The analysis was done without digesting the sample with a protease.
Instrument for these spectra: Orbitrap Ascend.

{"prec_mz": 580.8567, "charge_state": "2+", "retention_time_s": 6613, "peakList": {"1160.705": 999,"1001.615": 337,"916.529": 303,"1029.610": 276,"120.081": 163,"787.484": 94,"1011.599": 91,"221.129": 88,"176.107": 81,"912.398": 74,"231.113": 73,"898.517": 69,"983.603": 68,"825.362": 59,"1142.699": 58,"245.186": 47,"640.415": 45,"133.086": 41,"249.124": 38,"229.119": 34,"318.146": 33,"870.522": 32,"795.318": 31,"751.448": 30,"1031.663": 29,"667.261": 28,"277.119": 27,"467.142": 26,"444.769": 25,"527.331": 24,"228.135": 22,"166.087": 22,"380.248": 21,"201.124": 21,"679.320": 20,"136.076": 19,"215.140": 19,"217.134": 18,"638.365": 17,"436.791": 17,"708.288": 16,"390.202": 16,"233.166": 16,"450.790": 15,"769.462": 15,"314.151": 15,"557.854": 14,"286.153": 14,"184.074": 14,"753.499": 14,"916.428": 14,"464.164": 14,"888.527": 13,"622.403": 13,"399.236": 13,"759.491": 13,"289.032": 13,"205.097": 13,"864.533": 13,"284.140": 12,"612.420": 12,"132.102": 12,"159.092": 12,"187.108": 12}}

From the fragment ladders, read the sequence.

Precursor (2+) at m/z 580.8567: neutral mass 1159.699 Da.

y series | from C-terminus | start H2O + H+ (19.018):
y1 132.102: +113.084 = L/I
y2 245.186: +113.084 = L/I
y ion 1031.663: +786.477 = a stretch that the mass alone does not identify
Subtract the last y ion from the whole peptide (MH+): 129.04 = E

b ladder from the N-terminus, baseline proton = 1.007:
b2 286.153: +285.146 = maybe E + R, or V + W; order not shown
b3 399.236: +113.083 = L/I
b4 527.331: +128.095 = K
b5 640.415: +113.084 = L/I
b6 787.484: +147.069 = F
b7 916.529: +129.045 = E
b8 1029.610: +113.081 = L/I
Mass difference, last b ion to MH+ minus H2O: 113.09 = L/I

Joining the ladders at b 286.153 and y 1031.663: 156.10 = R

The matched peptide is ERLKLFEIL, calculated mass 1159.696 Da. The ladders do not distinguish L from I.

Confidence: 99%
Assigned peaks:
1160.705,prec
1001.615,a8
916.529,b7
1029.610,b8
120.081,imm. F
787.484,b6
1011.599,b8-18
898.517,b7-18
245.186,y2
640.415,b5
1031.663,y8
527.331,b4
390.202,int(LFE)
286.153,b2
888.527,a7
622.403,b5-18
399.236,b3
759.491,a6
612.420,a5
132.102,y1